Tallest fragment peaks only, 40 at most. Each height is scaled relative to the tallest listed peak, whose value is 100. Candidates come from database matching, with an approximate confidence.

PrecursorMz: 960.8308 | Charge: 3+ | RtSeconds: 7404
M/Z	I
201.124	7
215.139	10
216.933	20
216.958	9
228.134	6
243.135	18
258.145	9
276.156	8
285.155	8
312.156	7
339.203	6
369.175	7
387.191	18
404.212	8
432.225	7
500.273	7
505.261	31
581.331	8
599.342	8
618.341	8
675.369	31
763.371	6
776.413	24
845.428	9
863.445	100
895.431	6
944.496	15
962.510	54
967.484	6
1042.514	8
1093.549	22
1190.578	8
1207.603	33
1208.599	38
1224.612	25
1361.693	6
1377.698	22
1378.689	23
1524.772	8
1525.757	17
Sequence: LESLGVQGSNGISIFGLNMVSTGLTQEK picked at isotope +1 - moderate, 80% or LESLGVQGSNGISIFGLN(deam)MVSTGLTQEK - very weak, 10% or anything else - very weak, 10%
Deamidation and a 13C precursor both add about 1 Da.
Neutral mass: 2879.471 Da (M+1 peak)
Peak identities, assuming the first: 201.124: int(SL); 215.139: a2; 228.134: int(VQ); 243.135: b2; 258.145: y2-H2O; 276.156: y2; 285.155: int(GVQ); 312.156: b3-H2O; 387.191: y3-NH3; 404.212: y3; 432.225: y8 2+; 500.273: b5; 505.261: y4; 581.331: b6-H2O; 599.342: b6; 618.341: y5; 675.369: y6; 776.413: y7; 845.428: y8-H2O; 863.445: y8; 944.496: y9-H2O; 962.510: y9; 967.484: b10-H2O; 1042.514: b11; 1093.549: y10; 1190.578: y11-NH3; 1207.603: y11; 1208.599: y11 M+1; 1224.612: b13-H2O; 1377.698: y13; 1524.772: y14

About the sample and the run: Sampled organism(s): Streptococcus mutans serotype C. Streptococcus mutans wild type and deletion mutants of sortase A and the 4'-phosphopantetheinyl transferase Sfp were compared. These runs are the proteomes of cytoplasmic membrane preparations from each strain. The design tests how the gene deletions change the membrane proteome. Sample conditions: material: cytoplasmic membrane; medium: Terleckyj defined medium; genotype: srtA deletion. Digested with trypsin. Instrument: Q Exactive HF.